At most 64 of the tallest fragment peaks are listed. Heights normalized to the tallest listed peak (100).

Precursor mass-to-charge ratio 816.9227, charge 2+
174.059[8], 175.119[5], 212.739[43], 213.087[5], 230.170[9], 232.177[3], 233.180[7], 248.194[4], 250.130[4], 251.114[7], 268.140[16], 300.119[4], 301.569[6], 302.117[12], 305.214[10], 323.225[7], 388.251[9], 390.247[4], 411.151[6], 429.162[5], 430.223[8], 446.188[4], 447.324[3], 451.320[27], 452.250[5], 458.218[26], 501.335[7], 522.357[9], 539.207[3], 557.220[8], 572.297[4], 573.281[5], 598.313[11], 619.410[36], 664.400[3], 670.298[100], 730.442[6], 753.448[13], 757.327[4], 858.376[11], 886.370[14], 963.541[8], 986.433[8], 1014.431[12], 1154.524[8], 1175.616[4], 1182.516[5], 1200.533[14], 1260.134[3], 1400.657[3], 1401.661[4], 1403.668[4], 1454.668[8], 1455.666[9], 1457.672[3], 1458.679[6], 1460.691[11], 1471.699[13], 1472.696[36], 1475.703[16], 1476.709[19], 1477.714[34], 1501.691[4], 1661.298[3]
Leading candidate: (ac)-MQRPDSEQPAK(tmtpro) (confidence 99%)
Share of listed intensity explained: 46%
Cleavages seen: 9 of 10
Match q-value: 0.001
Precursor neutral mass: 1631.831 Da
Identified fragments: b1 (174.06) | internal-PDS (300.12) | b2 (302.12) | cleaved tag (305.21) | internal-PDSE (429.16) | a3 (430.22) | y1 (451.32) | b3 (458.22) | y2 (522.36) | internal-PDSEQ (557.22) | y3 (619.41) | b5 (670.30) | y4-NH3 (730.44) | b6 (757.33) | a7 (858.38) | b7 (886.37) | y6 (963.54) | a8 (986.43) | b8 (1014.43) | a10 (1154.52) | y8 (1175.62) | b10 (1182.52)

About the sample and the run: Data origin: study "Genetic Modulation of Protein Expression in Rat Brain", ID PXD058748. This sample is of Rattus norvegicus origin. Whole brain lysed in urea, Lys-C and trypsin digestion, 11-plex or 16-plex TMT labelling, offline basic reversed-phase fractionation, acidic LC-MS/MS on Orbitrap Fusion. The sample: material: whole brain. Digestion protease: trypsin. Instrument: Orbitrap Fusion, HCD.